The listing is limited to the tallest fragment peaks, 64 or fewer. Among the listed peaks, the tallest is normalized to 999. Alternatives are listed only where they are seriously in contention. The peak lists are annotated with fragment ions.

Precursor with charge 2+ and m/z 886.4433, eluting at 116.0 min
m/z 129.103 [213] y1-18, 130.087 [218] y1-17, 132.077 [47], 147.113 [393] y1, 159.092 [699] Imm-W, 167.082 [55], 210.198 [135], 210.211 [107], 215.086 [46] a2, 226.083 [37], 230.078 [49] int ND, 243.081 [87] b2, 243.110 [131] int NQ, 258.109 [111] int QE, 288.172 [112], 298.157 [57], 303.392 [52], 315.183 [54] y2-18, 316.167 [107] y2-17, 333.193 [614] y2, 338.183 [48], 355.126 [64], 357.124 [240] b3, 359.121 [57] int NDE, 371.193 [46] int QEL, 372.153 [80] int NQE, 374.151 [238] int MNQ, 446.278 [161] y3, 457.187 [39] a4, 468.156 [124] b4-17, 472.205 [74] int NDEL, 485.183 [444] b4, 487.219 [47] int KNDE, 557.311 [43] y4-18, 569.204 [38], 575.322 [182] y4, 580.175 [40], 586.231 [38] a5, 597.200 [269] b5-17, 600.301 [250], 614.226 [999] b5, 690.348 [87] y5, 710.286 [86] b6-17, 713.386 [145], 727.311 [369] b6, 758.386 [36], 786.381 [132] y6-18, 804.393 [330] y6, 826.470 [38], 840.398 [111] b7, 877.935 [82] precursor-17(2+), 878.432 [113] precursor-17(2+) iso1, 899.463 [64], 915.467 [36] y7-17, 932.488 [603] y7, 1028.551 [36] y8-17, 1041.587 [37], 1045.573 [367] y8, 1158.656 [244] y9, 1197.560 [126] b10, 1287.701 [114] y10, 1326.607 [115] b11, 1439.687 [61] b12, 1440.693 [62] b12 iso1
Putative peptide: (pyro)-QMNQELIKNDELWK (99%)
PTMs: cyclisation to pyroglutamate on the N-terminus
Monoisotopic mass: 1770.8611 Da
Error: +6.2 ppm
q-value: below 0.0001
From protein: D.melanogaster coding region cloned by GAL4 enhancer trap line (Chchd3, Q24269)
Taxon: Drosophila melanogaster

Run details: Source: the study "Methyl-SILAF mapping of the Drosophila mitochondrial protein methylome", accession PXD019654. The biological source of the sample is Drosophila melanogaster. Larvae grown on holidic food with light or isotope-labelled serine; total larval proteins reduced, alkylated, trypsin-digested, desalted on C18; LC-MS/MS on Q Exactive HF. The proteins had been digested by trypsin. Fragmentation | HCD.